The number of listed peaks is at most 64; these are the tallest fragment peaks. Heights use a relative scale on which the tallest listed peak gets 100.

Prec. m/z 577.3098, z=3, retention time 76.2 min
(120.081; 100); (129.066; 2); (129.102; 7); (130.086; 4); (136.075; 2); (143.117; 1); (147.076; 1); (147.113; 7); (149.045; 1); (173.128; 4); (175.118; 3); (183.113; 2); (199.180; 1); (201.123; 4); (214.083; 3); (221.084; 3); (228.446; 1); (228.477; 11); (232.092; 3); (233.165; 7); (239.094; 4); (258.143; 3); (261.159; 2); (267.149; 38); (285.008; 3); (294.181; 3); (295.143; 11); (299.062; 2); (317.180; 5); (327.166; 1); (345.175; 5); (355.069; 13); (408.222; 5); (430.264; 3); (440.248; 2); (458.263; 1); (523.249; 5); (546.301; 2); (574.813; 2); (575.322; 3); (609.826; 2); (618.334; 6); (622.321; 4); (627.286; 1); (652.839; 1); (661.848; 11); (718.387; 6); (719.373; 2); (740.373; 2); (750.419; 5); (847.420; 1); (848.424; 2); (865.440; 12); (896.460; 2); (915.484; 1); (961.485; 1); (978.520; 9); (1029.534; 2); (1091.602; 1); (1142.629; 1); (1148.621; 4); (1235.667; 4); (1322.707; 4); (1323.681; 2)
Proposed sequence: FFLSSGLIDKVDNFK
Estimated probability: 0.99
Alternative assignments: none close
Elemental formula: C82H124N18O23; Calculated monoisotopic mass: 1728.9087 Da; Precursor mass error: -0.6 ppm; Cleavages seen: 13 of 14; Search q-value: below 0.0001; Source protein: Transmembrane protein 43 (TMEM43, Q9BTV4); Location: 190-204; Protein's organism: Homo sapiens; Neutral mass: 1728.908 Da; Residues whose order the peaks leave open: none
Assigned peaks:
- 120.08: immonium F
- 129.10: y1-H2O
- 130.09: y1-NH3
- 147.11: y1
- 173.13: int LS-CO
- 183.11: int LS-H2O
- 201.12: int LS
- 214.08: int SSG-H2O
- 232.09: int SSG
- 233.17: int FL-CO
- 258.14: int SGL
- 261.16: int FL
- 267.15: a2
- 294.18: y2
- 295.14: b2
- 345.18: int LSSG
- 408.22: b3
- 523.25: y4
- 546.30: y9^2
- 574.81: y10^2
- 609.83: y11-NH3^2
- 618.33: y11^2
- 622.32: y5
- 652.84: b12-H2O^2
- 661.85: b12^2
- 718.39: y13^2
- 750.42: y6
- 847.42: y7-H2O
- 848.42: y7-NH3
- 865.44: y7
- 961.49: y8-NH3
- 978.52: y8
- 1091.60: y9
- 1148.62: y10
- 1235.67: y11
- 1322.71: b12

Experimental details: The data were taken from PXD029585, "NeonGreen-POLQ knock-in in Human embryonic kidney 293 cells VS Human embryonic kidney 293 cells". Origin (species): Homo sapiens. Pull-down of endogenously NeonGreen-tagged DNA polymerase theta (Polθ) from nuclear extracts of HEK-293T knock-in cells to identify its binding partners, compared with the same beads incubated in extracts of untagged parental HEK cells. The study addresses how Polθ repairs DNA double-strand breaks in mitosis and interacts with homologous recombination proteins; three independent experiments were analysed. Conditions of this sample: strain: HEK-293T; material: nuclear extract; extract: mNeonGreen-Trap immunoprecipitation. The protease here was trypsin. Precursors were fragmented using HCD; instrument: Orbitrap Exploris 480.